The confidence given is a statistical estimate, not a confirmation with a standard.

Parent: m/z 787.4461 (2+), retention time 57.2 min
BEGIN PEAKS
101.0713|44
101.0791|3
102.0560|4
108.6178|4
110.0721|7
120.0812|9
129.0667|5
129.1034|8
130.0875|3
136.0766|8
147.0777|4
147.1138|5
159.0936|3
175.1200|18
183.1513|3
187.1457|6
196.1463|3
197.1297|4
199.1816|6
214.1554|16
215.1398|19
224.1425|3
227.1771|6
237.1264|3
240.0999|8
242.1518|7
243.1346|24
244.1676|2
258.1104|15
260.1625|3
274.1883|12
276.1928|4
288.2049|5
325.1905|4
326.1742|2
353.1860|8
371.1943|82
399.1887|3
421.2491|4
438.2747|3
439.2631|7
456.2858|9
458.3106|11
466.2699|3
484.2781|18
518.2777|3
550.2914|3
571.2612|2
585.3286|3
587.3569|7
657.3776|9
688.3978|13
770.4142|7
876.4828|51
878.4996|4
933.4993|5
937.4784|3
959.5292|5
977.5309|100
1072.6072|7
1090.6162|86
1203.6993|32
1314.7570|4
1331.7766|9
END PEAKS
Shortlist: {"IEQILTSTTEGILR": 0.99}
Molecular formula: C68H120N18O24
Monoisotopic mass: 1572.8723 Da
Share of listed intensity explained: 79%
Bond coverage: 10 of 13
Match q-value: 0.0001
Source protein: Mitochondrial intermembrane space cysteine motif-containing protein MIX23 (MIX23, P38162)
Residues: 162-175
Measured neutral mass: 1572.878 Da
Ion assignments:
immonium Q: 101.0713
immonium E: 102.0560
y1: 175.1200
internal IL-28: 199.1816
internal QI-28: 214.1554
a2: 215.1398
internal IL: 227.1771
internal EQ-18: 240.0999
internal QI: 242.1518
b2: 243.1346
internal EQ: 258.1104
y2: 288.2049
b3-18: 353.1860
b3: 371.1943
a4: 456.2858
y4: 458.3106
b4-18: 466.2699
b4: 484.2781
y5: 587.3569
y12-18(2+): 657.3776
y6: 688.3978
y8: 876.4828
y9-18: 959.5292
y9: 977.5309
y10-18: 1072.6072
y10: 1090.6162
y11: 1203.6993

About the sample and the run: The material is from Saccharomyces cerevisiae. Recorded for this sample: material: mitochondria; genotype: fmp40 deletion; method: Orbitrap Exploris 480, DDA positive mode. Protein digestion was performed with trypsin. Method used for fragmentation: HCD.